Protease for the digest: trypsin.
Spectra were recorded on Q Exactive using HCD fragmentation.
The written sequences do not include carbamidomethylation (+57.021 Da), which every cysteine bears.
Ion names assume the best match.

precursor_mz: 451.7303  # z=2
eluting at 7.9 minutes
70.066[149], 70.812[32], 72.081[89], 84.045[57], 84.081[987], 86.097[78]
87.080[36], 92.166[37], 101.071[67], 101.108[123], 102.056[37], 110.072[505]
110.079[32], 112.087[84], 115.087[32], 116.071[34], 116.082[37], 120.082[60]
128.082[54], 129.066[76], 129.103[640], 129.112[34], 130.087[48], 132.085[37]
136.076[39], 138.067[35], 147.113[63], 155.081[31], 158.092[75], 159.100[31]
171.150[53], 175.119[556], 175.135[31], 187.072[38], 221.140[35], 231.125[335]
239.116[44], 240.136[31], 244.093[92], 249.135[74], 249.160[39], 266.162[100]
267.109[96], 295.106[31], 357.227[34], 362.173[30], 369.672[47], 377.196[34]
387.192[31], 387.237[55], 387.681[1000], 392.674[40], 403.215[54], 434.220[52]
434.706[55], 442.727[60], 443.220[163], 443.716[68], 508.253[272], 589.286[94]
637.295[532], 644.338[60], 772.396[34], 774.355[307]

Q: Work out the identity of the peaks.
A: 175.119: y1; 508.253: y4; 637.295: y5; 774.355: y6; 387.681: y6(2+); 266.162: b2; 158.092: y1-NH3; 249.135: b2-NH3; 377.196: b3-H2O; 434.220: b4-H2O; 101.108: a1; 442.727: precursor-H2O(2+); 443.220: precursor-NH3(2+); 187.072: int(EG); 239.116: int(HE-CO); 267.109: int(HE); 84.045: E-H2O immonium; 84.081: K-NH3 immonium; 102.056: E immonium; 110.072: H immonium; 112.087: R-NH3 immonium; 120.082: F immonium; 129.112: R immonium

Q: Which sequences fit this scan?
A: KHEGFER 98%

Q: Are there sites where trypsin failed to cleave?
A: Missed after K1; count 1.

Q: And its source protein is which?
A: Spectrin alpha chain, non-erythrocytic 1 (Sptan1, P16546), residues 1274 to 1280.

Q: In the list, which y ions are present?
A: y1, y4, y5 and y6.